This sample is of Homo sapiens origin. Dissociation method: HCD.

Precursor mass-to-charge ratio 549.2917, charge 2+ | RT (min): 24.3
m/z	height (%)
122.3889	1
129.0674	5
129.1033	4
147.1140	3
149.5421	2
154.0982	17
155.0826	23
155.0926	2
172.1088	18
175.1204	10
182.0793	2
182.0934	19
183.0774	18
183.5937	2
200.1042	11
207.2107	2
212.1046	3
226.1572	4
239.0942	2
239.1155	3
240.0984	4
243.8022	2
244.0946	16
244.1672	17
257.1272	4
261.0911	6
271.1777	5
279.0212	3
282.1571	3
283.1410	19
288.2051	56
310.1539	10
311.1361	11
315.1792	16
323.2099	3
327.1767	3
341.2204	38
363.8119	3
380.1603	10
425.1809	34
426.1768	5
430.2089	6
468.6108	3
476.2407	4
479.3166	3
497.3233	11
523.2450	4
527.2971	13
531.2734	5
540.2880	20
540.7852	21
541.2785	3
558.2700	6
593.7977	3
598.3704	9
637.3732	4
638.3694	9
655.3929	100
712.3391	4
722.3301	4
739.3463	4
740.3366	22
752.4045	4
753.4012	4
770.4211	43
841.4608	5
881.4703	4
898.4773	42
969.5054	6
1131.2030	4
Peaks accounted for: 147.1140 y1 | 244.1672 y2 | 341.2204 y3 | 497.3233 y4 | 598.3704 y5 | 655.3929 y6 | 770.4211 y7 | 841.4608 y8 | 898.4773 y9 | 200.1042 b2 | 257.1272 b3 | 476.2407 b10^2 | 129.1033 y1-18 | 226.1572 y2-18 | 323.2099 y3-18 | 638.3694 y6-17 | 752.4045 y7-18 | 753.4012 y7-17 | 182.0934 b2-18 | 183.0774 b2-17 | 239.1155 b3-18 | 240.0984 b3-17 | 310.1539 b4-18 | 311.1361 b4-17 | 425.1809 b5-18 | 739.3463 b8-18 | 740.3366 b8-17 | 172.1088 a2 | 540.2880 p-18^2 | 129.0674 int AG | 244.0946 int GAD | 315.1792 int GTR | 430.2089 int DGTR | 540.7852 p-18^2 isotope
Putative peptide: QAGADGTRPPK (confidence 0.99)
Modified residues: none | Precursor mass error: +5.8 ppm | Matched intensity: 69% | Backbone bonds with an ion: 9 of 10 | Protein: Oxidoreductase-like domain-containing protein 1 (OXLD1, Q5BKU9) | Residues: 67-77 | Species: Homo sapiens | Residues whose order the peaks leave open: Q1-A2